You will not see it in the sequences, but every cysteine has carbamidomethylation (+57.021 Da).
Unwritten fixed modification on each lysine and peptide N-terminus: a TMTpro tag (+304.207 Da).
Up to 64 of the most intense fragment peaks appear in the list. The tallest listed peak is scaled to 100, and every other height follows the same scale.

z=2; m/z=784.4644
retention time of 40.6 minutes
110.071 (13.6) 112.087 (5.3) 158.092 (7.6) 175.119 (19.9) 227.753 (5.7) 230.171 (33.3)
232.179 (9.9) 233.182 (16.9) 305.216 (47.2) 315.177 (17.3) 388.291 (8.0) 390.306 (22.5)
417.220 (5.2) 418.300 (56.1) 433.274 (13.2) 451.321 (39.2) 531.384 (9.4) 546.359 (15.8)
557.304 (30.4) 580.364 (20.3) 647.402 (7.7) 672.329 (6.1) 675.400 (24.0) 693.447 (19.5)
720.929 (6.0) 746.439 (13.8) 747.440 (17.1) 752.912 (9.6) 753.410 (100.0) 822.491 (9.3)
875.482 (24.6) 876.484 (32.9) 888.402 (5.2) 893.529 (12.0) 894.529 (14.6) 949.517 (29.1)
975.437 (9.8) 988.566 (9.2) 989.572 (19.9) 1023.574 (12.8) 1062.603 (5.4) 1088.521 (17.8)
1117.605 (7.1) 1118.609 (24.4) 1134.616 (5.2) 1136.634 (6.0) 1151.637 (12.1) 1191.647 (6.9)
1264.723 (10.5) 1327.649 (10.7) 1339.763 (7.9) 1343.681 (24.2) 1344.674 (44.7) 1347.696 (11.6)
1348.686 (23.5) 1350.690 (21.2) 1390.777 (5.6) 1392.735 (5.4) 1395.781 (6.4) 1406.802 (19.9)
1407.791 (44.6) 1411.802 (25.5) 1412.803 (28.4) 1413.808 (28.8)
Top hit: LQEAELEK
Reliability: 99%
Modifications: only the fixed ones
Calculated mass: 1566.9114 Da
Backbone bonds with an ion: 7 of 7
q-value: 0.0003
Measured neutral mass: 1566.914 Da
Residues the ladder does not order: none
Marked peaks:
305.216  tag ion
390.306  a_1
418.300  b_1
451.321  y_1
546.359  b_2
580.364  y_2
647.402  a_3
675.400  b_3
693.447  y_3
746.439  b_4
822.491  y_4
875.482  b_5
893.529  y_5
988.566  b_6
1117.605  b_7

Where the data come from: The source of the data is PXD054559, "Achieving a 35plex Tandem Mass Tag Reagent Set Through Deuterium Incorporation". Sampled organism(s): Homo sapiens. Sample conditions: material: cells. Digested with trypsin. Acquired with HCD fragmentation.